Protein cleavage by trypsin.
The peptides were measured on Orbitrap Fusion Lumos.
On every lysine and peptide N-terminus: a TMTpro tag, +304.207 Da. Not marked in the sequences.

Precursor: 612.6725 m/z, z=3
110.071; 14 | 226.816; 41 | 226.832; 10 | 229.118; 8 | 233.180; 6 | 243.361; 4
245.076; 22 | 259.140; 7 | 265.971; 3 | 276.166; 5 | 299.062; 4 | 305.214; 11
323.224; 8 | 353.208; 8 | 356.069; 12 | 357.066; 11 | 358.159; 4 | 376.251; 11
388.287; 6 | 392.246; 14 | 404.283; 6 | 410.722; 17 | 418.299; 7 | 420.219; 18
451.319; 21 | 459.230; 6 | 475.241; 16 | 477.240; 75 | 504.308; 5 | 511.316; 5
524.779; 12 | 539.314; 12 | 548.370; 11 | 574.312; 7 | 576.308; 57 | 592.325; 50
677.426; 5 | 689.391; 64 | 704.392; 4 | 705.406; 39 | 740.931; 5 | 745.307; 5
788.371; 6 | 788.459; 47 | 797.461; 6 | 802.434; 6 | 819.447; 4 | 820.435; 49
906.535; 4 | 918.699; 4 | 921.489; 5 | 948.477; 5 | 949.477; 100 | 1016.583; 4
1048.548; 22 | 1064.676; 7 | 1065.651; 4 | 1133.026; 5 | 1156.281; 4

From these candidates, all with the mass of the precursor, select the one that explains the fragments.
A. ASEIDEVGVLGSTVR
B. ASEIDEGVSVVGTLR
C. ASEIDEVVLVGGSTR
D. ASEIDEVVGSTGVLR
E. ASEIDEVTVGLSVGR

C fits best.

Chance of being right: 99%
Annotation: {"int ID": 229.12, "int DE": 245.08, "y2-NH3+": 259.14, "y2+": 276.17, "cleaved tag": 305.21, "int EID": 358.16, "b1+": 376.25, "y4+": 420.22, "y5-H2O+": 459.23, "y5+": 477.24, "b3-H2O+": 574.31, "y6+": 576.31, "b3+": 592.33, "y7+": 689.39, "b4+": 705.41, "y8+": 788.46, "b5+": 820.44, "a6+": 921.49, "b6+": 949.48, "b7+": 1048.55}